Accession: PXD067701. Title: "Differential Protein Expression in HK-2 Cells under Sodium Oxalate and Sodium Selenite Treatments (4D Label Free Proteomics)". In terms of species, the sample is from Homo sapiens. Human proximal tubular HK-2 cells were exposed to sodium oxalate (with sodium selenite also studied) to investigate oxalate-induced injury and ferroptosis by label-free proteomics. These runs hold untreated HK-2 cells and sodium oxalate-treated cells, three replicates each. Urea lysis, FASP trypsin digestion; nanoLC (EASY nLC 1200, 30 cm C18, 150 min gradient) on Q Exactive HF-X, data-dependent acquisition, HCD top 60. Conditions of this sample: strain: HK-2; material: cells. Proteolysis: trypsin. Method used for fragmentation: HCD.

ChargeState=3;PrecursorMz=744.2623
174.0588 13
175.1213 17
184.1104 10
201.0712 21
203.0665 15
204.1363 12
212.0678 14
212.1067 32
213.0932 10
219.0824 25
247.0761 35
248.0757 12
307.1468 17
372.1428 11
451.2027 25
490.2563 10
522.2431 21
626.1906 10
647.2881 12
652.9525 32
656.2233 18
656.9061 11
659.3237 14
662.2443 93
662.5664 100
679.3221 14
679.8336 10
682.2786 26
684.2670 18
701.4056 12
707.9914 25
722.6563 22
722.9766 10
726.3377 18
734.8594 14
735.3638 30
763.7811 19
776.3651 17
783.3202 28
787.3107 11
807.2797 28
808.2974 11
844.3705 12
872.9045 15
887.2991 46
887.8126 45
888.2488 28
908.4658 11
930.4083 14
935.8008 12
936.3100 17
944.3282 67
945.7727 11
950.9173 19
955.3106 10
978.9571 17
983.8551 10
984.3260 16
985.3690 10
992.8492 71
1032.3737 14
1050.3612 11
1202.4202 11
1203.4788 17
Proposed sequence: MDPNC(cam)SC(cam)AAGDSC(cam)TC(cam)AGSC(cam)K + a sodium ion in place of a proton (+21.982 Da) (site open) 90%
Protein match: Metallothionein-2 (MT2A, P02795)
Protein's organism: Homo sapiens
Precursor neutral mass: 2229.765 Da
Assigned peaks: y2 307.1468, y4 451.2027, y5 522.2431, y7 783.3202, y15(2+) 807.2797, y16(2+) 887.2991, y17(2+) 944.3282, y18(2+) 992.8492, y19(2+) 1050.3612, b2 247.0761, b8 936.3100, y17-17(2+) 935.8008, y18-17(2+) 984.3260, a2 219.0824